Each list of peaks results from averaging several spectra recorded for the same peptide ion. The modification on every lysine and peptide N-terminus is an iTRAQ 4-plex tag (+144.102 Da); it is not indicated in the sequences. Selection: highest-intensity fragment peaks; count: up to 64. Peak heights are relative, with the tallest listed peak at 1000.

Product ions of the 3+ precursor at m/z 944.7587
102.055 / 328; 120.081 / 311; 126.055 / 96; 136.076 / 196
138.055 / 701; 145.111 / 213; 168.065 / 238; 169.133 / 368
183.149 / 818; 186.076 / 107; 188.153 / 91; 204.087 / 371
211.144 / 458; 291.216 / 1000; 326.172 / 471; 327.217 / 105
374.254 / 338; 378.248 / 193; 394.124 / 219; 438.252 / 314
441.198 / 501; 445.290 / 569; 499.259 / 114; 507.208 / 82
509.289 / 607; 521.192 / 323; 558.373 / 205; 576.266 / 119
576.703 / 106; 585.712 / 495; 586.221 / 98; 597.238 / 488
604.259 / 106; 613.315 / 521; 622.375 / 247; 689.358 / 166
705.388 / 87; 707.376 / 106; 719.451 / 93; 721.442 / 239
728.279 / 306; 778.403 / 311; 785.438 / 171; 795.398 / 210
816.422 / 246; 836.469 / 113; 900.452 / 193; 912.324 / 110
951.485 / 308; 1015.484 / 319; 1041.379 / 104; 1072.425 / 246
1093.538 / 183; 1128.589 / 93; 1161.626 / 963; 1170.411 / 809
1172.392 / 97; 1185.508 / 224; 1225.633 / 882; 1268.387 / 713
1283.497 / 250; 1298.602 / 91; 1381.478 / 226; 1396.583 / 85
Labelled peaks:
102.055 → Imm-E
136.076 → Imm-Y
145.111 → cleaved tag
183.149 → int. LP-28
211.144 → int. LP
291.216 → y1
326.172 → int. PID
327.217 → b2-98
374.254 → y2-64
394.124 → int. DDY
438.252 → y2
441.198 → int. PIDD
445.290 → y3-64
499.259 → b4-98
507.208 → int. IDDY
509.289 → y3
558.373 → y4-64
597.238 → b4
604.259 → int. PIDDY
613.315 → y9^2
622.375 → y4
721.442 → y5-64
728.279 → b5
785.438 → y5
836.469 → y6-64
900.452 → y6
912.324 → b7-98
951.485 → y7-64
1015.484 → y7
1041.379 → b8-98
1128.589 → y8
1161.626 → y9-64
1170.411 → b9-98
1225.633 → y9
1268.387 → b9
1283.497 → b10-98
1381.478 → b10
1396.583 → b11-98
First choice: S(ph)LGDMS(ph)DEELLLPIDDYLAM(ox)K (prob. 99%)
Modifications: phosphorylation on S1, phosphorylation on S6 and oxidation on M20; Calculated mass: 2831.2543 Da; Explained intensity: 71%; Protein: Titin (Ttn, A2ASS6); Location: 33875-33895; Order taken from the database: S1-D4, S6-E9

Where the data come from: Sample species: Mus musculus. Fragmentation = HCD.